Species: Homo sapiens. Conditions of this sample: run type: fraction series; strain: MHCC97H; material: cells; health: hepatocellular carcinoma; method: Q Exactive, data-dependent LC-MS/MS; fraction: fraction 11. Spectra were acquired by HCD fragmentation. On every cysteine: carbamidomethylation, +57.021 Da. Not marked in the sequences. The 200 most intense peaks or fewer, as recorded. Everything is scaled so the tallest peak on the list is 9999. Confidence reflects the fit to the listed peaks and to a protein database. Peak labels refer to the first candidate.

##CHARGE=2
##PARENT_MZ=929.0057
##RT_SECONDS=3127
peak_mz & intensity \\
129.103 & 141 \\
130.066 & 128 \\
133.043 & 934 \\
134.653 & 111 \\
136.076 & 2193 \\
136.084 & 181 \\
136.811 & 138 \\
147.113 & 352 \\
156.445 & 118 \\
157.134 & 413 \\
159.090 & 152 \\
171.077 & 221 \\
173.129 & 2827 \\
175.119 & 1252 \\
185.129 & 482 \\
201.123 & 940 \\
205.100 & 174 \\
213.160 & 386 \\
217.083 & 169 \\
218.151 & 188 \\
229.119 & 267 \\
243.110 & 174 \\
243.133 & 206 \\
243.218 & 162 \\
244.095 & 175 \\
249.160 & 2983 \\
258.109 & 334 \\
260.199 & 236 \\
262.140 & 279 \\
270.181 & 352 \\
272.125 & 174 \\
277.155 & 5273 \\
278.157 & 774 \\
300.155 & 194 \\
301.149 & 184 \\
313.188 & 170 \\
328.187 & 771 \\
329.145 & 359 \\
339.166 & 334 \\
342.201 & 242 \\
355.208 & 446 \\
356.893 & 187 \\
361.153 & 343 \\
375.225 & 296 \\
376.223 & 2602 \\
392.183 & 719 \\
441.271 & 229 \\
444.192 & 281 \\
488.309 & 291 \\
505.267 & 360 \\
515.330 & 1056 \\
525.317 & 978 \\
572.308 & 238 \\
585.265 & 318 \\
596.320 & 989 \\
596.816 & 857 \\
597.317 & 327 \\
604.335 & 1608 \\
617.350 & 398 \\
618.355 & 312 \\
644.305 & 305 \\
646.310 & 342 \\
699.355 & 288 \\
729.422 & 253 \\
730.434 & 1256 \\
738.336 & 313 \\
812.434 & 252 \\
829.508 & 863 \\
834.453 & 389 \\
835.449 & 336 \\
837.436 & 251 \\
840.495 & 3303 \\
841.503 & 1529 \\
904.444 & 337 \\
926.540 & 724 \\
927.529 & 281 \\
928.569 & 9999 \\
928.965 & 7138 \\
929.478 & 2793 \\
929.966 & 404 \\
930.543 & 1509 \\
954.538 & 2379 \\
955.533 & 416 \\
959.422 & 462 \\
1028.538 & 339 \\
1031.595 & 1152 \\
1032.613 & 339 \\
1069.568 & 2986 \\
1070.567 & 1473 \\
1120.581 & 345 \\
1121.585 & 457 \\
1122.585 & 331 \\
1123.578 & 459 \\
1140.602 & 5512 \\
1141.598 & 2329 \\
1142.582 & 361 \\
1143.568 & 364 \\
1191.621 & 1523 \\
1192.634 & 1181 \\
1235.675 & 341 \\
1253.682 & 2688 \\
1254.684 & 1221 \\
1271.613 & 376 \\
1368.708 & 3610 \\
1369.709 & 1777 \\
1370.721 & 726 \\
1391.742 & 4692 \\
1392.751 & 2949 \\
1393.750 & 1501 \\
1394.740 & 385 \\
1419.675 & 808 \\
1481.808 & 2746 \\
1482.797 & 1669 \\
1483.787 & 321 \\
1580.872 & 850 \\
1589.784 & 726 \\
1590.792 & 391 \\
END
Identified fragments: 175.119 y1 +R | 515.330 y4 +NII | 840.495 y7 +PVE | 954.538 y8 +N | 1069.568 y9 +D | 1140.602 y10 +A | 1253.682 y11 +I | 1368.708 y12 +D | 1481.808 y13 +L | 1580.872 y14 +V | 277.155 b2 +YL | 376.223 b3 +V | 604.335 b5 +LD | 1123.578 y10-NH3 | 1235.675 y11-H2O | 249.160 a2 | 157.134 internal IA-CO | 185.129 internal IA | 201.123 internal LD-CO | 213.160 internal LV | 229.119 internal LD | 244.095 internal EN | 300.155 internal DIA | 328.187 internal VLD | 342.201 internal LDI | 441.271 internal LVLD | 136.076 immonium Y | 278.157 b2+i | 841.503 y7+i | 955.533 y8+i | 1070.567 y9+i | 1141.598 y10+i | 1254.684 y11+i | 1369.709 y12+i | 1370.721 y12+2i
Sequences that fit:
1. YLVLDIADNPVENIIR - 99%
Modified residues: none
Calculated mass: 1856.0044 Da
Backbone bonds with an ion: 10 of 15
Protein: Serine/threonine/tyrosine-interacting protein (STYX, Q8WUJ0)
Location: 82-97
Stretches of unproven order: Y1-L2, P10-E12, N13-I15